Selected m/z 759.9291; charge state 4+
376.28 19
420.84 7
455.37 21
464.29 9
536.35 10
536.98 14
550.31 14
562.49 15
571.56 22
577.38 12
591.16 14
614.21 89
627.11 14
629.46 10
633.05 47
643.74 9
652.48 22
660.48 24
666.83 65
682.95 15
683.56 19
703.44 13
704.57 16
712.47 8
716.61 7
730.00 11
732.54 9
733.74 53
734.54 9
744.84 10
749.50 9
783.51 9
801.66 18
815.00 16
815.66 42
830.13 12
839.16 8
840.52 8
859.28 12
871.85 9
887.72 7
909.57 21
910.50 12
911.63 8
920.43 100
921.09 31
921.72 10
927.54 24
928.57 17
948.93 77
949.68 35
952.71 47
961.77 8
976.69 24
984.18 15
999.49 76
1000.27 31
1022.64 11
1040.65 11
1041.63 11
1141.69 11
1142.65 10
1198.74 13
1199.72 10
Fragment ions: [(376.28, "y1"), (550.31, "y3"), (536.35, "y8^2+"), (815.00, "y12^2+"), (871.85, "y13^2+"), (920.43, "y14^2+"), (948.93, "y15^2+"), (633.05, "y15^3+"), (999.49, "y16^2+"), (666.83, "y16^3+"), (887.72, "y23^3+"), (464.29, "b2"), (712.47, "b4"), (783.51, "b5"), (840.52, "b6"), (420.84, "b6^2+"), (927.54, "b7"), (1040.65, "b8"), (1141.69, "b9"), (1198.74, "b10"), (909.57, "b7-H2O"), (1022.64, "b8-H2O"), (910.50, "b7-H2O iso1"), (928.57, "b7 iso1"), (1199.72, "b10 iso1")]
Shortlist:
* [TMT6plex]-FSTFAGSITGPLYTHRPPITISSK[TMT6plex] (very high)
Calculated monoisotopic mass: 3035.6850 Da
Mass error: +0.8 ppm
Intensity explained: 44%
Bond coverage: 14 of 23
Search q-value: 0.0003
Source protein: Neurofilament medium polypeptide (NEFM, P07197)
Location: 412-435
Protein's organism: Homo sapiens
Precursor neutral mass: 3035.687 Da
Order not shown by the fragments: T3-F4, Y13-R16, P17-I21

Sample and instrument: The sample analysed here came from Homo sapiens. The digest was prepared with trypsin. The mass spectrometer used was Orbitrap Fusion, with CID as the fragmentation method. Expect fragment mass errors of up to 0.5 m/z.